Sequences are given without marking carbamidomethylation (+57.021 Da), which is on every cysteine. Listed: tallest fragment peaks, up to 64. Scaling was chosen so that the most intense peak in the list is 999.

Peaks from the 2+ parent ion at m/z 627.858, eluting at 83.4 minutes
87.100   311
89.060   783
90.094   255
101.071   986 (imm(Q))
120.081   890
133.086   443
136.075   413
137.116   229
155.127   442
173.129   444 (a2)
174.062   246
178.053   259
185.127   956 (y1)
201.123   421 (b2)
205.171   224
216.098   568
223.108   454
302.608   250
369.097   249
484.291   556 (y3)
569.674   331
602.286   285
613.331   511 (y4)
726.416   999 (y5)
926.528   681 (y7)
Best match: LSQSLLELWR(+10)
Estimated probability: 99%
Modifications: a heavy SILAC label on R10; Formula: C51[13C]6H93N11[15N]4O16; Calculated mass: 1253.7007 Da; Matched intensity: 46%; Bonds covered: 6 of 9; Protein's organism: Homo sapiens; Measured neutral mass: 1253.701 Da; Order not fixed by the main ion series: L1-S2, S4-L5, L8-W9

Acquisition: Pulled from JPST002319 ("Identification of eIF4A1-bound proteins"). Organism of origin: Homo sapiens. The digesting enzyme was trypsin. For these measurements the instrument was Q Exactive.